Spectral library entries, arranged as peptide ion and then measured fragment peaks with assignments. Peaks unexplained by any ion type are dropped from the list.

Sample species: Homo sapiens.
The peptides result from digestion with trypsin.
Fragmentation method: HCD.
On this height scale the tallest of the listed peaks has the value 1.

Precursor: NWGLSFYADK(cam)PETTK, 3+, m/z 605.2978
159.091|0.737 "Imm-W"
171.113|0.213 "int(GL)"
173.128|0.206 "int(LS-CO)"
201.123|0.241 "int(LS)"
207.112|0.394 "int(SF-CO)"
235.108|0.209 "int(SF)"
240.134|0.219 "int(GLS-H2O)"
258.145|0.329 "int(GLS)"
273.135|1.000 "a2+"
284.102|0.146 "b2-NH3+"
301.126|0.299 "b2+"
555.276|0.492 "y9++"
575.303|0.826 "y5+"
628.811|0.169 "y10++"
672.325|0.251 "y11++"
757.379|0.199 "y13++"
760.425|0.378 "y6+"
875.446|0.360 "y7+"
946.481|0.700 "y8+"
1109.549|0.476 "y9+"
Estimated probability: 0.90